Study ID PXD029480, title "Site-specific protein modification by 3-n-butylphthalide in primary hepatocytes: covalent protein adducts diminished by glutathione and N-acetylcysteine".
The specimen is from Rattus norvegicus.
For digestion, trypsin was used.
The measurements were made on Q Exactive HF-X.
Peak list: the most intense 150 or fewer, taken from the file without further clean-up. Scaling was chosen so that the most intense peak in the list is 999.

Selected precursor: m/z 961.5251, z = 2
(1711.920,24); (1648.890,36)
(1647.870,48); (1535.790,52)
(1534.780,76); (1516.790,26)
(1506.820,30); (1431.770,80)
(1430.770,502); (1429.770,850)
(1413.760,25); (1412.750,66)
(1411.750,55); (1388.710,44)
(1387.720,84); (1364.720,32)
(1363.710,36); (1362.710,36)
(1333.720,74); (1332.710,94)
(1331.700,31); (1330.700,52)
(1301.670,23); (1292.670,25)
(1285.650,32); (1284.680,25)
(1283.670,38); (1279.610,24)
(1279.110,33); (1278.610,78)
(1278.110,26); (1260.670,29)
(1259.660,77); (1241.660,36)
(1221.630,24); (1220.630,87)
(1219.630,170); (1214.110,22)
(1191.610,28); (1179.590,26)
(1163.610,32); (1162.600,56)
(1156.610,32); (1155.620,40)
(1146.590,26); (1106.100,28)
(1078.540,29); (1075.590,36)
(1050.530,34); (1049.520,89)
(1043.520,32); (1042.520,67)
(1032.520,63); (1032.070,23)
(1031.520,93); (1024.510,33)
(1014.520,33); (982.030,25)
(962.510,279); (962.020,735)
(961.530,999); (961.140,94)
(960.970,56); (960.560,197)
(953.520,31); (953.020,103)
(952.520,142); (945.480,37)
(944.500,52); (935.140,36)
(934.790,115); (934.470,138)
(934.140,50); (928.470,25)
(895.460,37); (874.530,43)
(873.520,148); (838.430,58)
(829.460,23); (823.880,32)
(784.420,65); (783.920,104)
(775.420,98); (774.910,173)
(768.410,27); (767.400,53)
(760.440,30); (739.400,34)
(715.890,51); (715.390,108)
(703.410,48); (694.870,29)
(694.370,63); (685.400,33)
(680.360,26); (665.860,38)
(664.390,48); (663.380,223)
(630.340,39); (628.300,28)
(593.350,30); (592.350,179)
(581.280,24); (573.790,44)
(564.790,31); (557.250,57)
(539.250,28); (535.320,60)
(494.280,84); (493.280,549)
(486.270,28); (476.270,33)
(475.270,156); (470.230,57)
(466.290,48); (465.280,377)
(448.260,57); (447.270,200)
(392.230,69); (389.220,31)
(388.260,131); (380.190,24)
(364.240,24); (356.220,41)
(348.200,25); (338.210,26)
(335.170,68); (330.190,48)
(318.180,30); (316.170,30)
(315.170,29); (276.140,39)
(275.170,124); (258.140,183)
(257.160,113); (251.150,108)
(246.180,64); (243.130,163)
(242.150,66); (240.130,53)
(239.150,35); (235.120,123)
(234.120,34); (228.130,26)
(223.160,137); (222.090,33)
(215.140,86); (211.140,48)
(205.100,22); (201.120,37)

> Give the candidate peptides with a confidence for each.
1) ELLHPLGSDSPIAGFLQK, very high

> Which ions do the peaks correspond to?
275.170: y(2), 388.260: y(3), 535.320: y(4), 592.350: y(5), 663.380: y(6), 873.520: y(8), 1075.590: y(10), 1162.600: y(11), 1219.630: y(12), 1332.710: y(13), 1429.770: y(14), 715.390: y(14)^2, 783.920: y(15)^2, 243.130: b(2), 356.220: b(3), 493.280: b(4), 703.410: b(6), 760.440: b(7), 1049.520: b(10), 1146.590: b(11), 573.790: b(11)^2, 1259.660: b(12), 630.340: b(12)^2, 1330.700: b(13), 665.860: b(13)^2, 1387.720: b(14), 694.370: b(14)^2, 1534.780: b(15), 1647.870: b(16), 257.160: y(2)-H2O, 258.140: y(2)-NH3, 1411.750: y(14)-H2O, 1412.750: y(14)-NH3, 774.910: y(15)-H2O^2, 338.210: b(3)-H2O, 475.270: b(4)-H2O, 685.400: b(6)-H2O, 829.460: b(8)-H2O, 944.500: b(9)-H2O, 1031.520: b(10)-H2O, 564.790: b(11)-H2O^2, 1241.660: b(12)-H2O, 1516.790: b(15)-H2O, 215.140: a(2), 465.280: a(4), 952.520: parent-H2O^2, 235.120: int. HP, 242.150: int. LQ, 251.150: int. LH, 318.180: int. GFL, 348.200: int. LHP, 389.220: int. FLQ, 486.270: int. PIAGF, 476.270: b(4)-H2O iso1, 494.280: b(4) iso1, 593.350: y(5) iso1, 694.870: b(14)^2 iso1, 715.890: y(14)^2 iso1, 784.420: y(15)^2 iso1, 874.530: y(8) iso1, 953.020: parent-H2O^2 iso1, 953.520: parent-H2O^2 iso2, 1032.520: b(10)-H2O iso1, 1050.530: b(10) iso1, 1163.610: y(11) iso1, 1220.630: y(12) iso1, 1221.630: y(12) iso2, 1260.670: b(12) iso1, 1331.700: b(13) iso1, 1333.720: y(13) iso1, 1413.760: y(14)-NH3 iso1, 1430.770: y(14) iso1, 1431.770: y(14) iso2, 1535.790: b(15) iso1

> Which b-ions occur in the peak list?
b2, b3, b4, b6, b7, b10, b11, b12, b13, b14, b15 and b16.

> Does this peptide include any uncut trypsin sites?
None present.